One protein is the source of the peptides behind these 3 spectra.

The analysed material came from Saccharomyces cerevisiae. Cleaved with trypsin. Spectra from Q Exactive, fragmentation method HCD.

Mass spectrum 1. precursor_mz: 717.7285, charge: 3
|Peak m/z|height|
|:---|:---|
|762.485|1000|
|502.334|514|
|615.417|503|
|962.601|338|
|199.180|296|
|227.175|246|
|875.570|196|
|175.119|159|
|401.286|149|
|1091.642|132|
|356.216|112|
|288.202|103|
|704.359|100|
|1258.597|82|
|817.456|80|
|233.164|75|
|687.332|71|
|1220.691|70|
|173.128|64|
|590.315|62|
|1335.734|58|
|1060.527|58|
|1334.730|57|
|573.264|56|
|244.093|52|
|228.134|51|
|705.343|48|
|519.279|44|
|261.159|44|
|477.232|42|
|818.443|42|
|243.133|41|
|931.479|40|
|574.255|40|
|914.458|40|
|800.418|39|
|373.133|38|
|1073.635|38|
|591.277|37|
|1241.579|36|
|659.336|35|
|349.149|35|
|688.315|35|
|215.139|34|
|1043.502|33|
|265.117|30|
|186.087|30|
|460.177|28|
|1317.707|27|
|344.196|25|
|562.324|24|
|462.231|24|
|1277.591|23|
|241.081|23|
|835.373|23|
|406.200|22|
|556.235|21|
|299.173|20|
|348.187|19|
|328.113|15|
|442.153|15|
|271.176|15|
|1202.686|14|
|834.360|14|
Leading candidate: ILEYANLNEESIFLTLIR
How sure: secure, 99%
Peak annotations: 175.119 = y1; 186.087 = internal-AN; 199.180 = a2; 215.139 = internal-LT; 227.175 = b2; 228.134 = internal-NL; 233.164 = internal-IF-CO; 243.133 = internal-LE; 244.093 = internal-NE; 261.159 = internal-IF; 271.176 = y2-NH3; 288.202 = y2; 299.173 = internal-ANL; 349.149 = internal-YAN; 356.216 = b3; 373.133 = internal-NEE; 401.286 = y3; 462.231 = internal-YANL; 477.232 = internal-LEYA; 502.334 = y4; 519.279 = b4; 562.324 = a5; 590.315 = b5; 615.417 = y5; 687.332 = b6-NH3; 704.359 = b6; 762.485 = y6; 800.418 = b7-NH3; 875.570 = y7; 914.458 = b8-NH3; 931.479 = b8; 962.601 = y8; 1043.502 = b9-NH3; 1060.527 = b9; 1073.635 = y9-H2O; 1091.642 = y9; 1220.691 = y10; 1258.597 = b11-H2O; 1317.707 = y11-NH3; 1334.730 = y11; 1335.734 = y11 iso1

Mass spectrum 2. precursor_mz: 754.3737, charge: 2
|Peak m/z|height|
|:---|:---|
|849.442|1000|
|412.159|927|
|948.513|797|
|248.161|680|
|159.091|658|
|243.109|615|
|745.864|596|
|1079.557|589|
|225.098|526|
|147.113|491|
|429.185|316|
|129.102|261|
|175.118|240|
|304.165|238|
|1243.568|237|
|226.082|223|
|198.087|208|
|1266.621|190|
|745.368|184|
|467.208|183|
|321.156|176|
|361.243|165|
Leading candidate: QNWMVSHTYLTK
How sure: secure, 99%
Peak annotations: 129.102 = y1-H2O; 147.113 = y1; 159.091 = imm. W; 225.098 = b2-H2O; 226.082 = b2-NH3; 243.109 = b2; 248.161 = y2; 361.243 = y3; 412.159 = b3-NH3; 429.185 = b3; 745.368 = precursor-H2O^2+; 745.864 = precursor-NH3^2+; 849.442 = y7; 948.513 = y8; 1079.557 = y9; 1243.568 = b10-NH3

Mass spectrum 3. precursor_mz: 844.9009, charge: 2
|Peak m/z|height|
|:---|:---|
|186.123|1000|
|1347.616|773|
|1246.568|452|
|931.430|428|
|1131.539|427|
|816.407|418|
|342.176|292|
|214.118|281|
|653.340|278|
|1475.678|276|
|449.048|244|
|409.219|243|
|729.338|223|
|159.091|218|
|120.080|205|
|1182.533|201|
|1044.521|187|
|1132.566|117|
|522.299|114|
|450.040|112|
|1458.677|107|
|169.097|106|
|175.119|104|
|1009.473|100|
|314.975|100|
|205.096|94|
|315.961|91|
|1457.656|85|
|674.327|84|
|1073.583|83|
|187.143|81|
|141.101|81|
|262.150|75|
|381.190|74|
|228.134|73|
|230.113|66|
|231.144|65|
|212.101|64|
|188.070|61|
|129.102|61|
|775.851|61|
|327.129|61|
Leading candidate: NVQTDSLDYMIFSR
How sure: secure, 99%
Peak annotations: 120.080 = imm. F; 175.119 = y1; 186.123 = a2; 212.101 = internal-QT-H2O; 214.118 = b2; 228.134 = internal-VQ; 230.113 = internal-QT; 262.150 = y2; 342.176 = b3; 409.219 = y3; 522.299 = y4; 653.340 = y5; 729.338 = y12-H2O^2+; 816.407 = y6; 931.430 = y7; 1044.521 = y8; 1131.539 = y9; 1246.568 = y10; 1347.616 = y11; 1457.656 = y12-H2O; 1475.678 = y12

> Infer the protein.
N-terminal acetyltransferase B complex subunit MDM20 (MDM20, Q12387).

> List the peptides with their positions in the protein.
NVQTDSLDYMIFSR (469-482), ILEYANLNEESIFLTLIR (607-624), QNWMVSHTYLTK (698-709).

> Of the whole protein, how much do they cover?
6%, that is 44 of 796 residues.